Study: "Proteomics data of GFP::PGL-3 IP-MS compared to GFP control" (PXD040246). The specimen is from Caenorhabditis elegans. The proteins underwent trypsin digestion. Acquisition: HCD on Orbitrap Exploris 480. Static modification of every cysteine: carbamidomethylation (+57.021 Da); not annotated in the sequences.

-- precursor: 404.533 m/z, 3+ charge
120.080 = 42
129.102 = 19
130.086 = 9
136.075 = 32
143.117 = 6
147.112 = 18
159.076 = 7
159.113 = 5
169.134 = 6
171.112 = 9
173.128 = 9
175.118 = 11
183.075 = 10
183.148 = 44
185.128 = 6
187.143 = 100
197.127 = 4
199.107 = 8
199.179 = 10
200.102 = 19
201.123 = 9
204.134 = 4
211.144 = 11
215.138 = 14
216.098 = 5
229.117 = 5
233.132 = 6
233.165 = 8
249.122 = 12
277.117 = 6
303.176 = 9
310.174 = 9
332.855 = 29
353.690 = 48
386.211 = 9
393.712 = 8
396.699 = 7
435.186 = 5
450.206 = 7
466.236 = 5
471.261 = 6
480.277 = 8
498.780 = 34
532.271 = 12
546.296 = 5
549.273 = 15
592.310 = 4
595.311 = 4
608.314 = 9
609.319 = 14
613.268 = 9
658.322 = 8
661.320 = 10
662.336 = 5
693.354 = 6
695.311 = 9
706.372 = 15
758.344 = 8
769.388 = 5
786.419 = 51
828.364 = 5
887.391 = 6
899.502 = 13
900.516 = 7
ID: AQLASQYM[+15.9949]QR
Reliability: 90%
Elemental formula: C50H82N16O17S | Explained intensity: 15% | Bond coverage: 6 of 9 | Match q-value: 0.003 | Measured neutral mass: 1210.577 Da | Residues whose order the peaks leave open: A1-Q2, L3-A4, S5-Q6
Peak identities:
120.080 = 42 "?"
129.102 = 19 "?"
130.086 = 9 "?"
136.075 = 32 "imm. Y"
143.117 = 6 "?"
147.112 = 18 "?"
159.076 = 7 "?"
159.113 = 5 "?"
169.134 = 6 "?"
171.112 = 9 "?"
173.128 = 9 "?"
175.118 = 11 "y1"
183.075 = 10 "b2-17"
183.148 = 44 "?"
185.128 = 6 "?"
187.143 = 100 "?"
197.127 = 4 "?"
199.107 = 8 "?"
199.179 = 10 "?"
200.102 = 19 "b2"
201.123 = 9 "?"
204.134 = 4 "?"
211.144 = 11 "?"
215.138 = 14 "?"
216.098 = 5 "?"
229.117 = 5 "?"
233.132 = 6 "?"
233.165 = 8 "?"
249.122 = 12 "?"
277.117 = 6 "?"
303.176 = 9 "y2"
310.174 = 9 "?"
332.855 = 29 "?"
353.690 = 48 "?"
386.211 = 9 "y3-64"
393.712 = 8 "?"
396.699 = 7 "?"
435.186 = 5 "?"
450.206 = 7 "y3"
466.236 = 5 "?"
471.261 = 6 "?"
480.277 = 8 "?"
498.780 = 34 "?"
532.271 = 12 "?"
546.296 = 5 "?"
549.273 = 15 "y4-64"
592.310 = 4 "?"
595.311 = 4 "?"
608.314 = 9 "?"
609.319 = 14 "?"
613.268 = 9 "y4"
658.322 = 8 "?"
661.320 = 10 "?"
662.336 = 5 "?"
693.354 = 6 "?"
695.311 = 9 "?"
706.372 = 15 "?"
758.344 = 8 "?"
769.388 = 5 "?"
786.419 = 51 "?"
828.364 = 5 "y6"
887.391 = 6 "?"
899.502 = 13 "?"
900.516 = 7 "?"